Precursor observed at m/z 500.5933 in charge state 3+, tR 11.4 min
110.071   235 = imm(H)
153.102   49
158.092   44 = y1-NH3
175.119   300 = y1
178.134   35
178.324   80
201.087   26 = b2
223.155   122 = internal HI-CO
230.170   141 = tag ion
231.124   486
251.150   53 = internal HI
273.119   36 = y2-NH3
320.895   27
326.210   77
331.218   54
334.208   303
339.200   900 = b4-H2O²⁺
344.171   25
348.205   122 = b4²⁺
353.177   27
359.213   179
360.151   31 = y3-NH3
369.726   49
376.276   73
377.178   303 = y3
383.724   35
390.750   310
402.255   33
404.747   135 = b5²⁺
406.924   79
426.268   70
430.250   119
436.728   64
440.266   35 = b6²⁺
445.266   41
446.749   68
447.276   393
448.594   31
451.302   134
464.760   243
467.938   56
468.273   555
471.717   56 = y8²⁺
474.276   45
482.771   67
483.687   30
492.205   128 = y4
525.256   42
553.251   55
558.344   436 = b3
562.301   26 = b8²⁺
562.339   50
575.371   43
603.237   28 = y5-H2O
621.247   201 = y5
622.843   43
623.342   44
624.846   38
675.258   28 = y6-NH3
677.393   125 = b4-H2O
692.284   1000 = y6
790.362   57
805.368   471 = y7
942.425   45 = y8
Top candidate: EAK[+229.1629]HIAEDSDR
Estimated probability: 0.99
PTMs: a TMT 6/10/11-plex tag on K3 | Chemical formula: C59[13C]4H103N18[15N]O23 | Theoretical neutral mass: 1498.7579 Da | Error: +0.1 ppm | Cleavages seen: 8 of 10 | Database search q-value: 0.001 | From protein: Tropomyosin beta chain (Tpm2, P58774) | Position in protein: 150-160 | Protein's organism: Mus musculus

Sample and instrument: In terms of species, the sample is from Mus musculus. Recorded for this sample: strain: C57BL/6J; material: quadriceps muscle; extract: TiO2 phosphopeptide enrichment (acetyl-lysine flow-through); sex: male; mixed groups: young, aged, aged + Corylin, pooled reference. Cleavage enzyme: trypsin. Note that the instrument was Orbitrap Fusion Lumos.